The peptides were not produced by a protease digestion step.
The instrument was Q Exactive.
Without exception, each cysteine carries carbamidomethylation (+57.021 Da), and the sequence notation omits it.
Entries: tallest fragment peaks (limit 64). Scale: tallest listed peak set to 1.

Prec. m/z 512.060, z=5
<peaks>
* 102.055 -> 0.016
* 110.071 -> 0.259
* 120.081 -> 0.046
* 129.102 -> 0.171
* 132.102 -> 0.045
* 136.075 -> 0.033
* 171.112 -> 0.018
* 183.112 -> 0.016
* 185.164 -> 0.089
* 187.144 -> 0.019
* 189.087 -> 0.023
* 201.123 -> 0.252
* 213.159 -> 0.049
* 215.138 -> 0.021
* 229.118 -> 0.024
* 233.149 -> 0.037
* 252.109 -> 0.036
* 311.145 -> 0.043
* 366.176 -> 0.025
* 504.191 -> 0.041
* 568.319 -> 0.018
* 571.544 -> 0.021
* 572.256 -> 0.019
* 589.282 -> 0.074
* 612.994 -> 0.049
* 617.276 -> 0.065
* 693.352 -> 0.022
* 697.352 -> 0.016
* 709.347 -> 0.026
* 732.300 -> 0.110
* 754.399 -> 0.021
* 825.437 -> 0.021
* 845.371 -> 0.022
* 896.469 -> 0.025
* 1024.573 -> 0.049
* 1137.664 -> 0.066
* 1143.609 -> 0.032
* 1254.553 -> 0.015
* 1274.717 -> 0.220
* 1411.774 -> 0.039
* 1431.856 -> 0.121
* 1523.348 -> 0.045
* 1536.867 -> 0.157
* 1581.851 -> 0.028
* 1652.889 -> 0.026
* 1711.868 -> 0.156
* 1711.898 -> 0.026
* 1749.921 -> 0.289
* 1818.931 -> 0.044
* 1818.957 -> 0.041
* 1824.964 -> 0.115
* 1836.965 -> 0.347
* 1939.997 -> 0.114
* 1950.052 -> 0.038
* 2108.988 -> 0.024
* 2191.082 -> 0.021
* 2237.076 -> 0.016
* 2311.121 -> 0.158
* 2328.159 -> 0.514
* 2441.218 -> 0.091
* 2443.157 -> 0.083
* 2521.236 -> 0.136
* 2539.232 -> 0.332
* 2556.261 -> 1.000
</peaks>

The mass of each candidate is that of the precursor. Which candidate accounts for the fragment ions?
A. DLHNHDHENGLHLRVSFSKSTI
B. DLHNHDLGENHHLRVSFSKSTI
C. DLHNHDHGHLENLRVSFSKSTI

Option B, DLHNHDLGENHHLRVSFSKSTI. Matching the b and y ions to the spectrum gives 16 for A, 18 for B and 15 for C.

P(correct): 0.99
Assigned peaks: 132.102 [y1] | 233.149 [y2] | 1024.573 [y9] | 1137.664 [y10] | 1274.717 [y11] | 1411.774 [y12] | 1711.898 [y15] | 1824.964 [y16] | 1939.997 [y17] | 2191.082 [y19] | 2328.159 [y20] | 2441.218 [y21] | 229.118 [b2] | 366.176 [b3] | 617.276 [b5] | 732.300 [b6] | 2108.988 [b18] | 2237.076 [b19] | 215.138 [y2-H2O] | 754.399 [y13-H2O++] | 2311.121 [y20-NH3] | 201.123 [a2] | 589.282 [a5] | 2556.261 [parent] | 504.191 [HNHD internal] | 102.055 [imm(E)] | 110.071 [imm(H)] | 120.081 [imm(F)]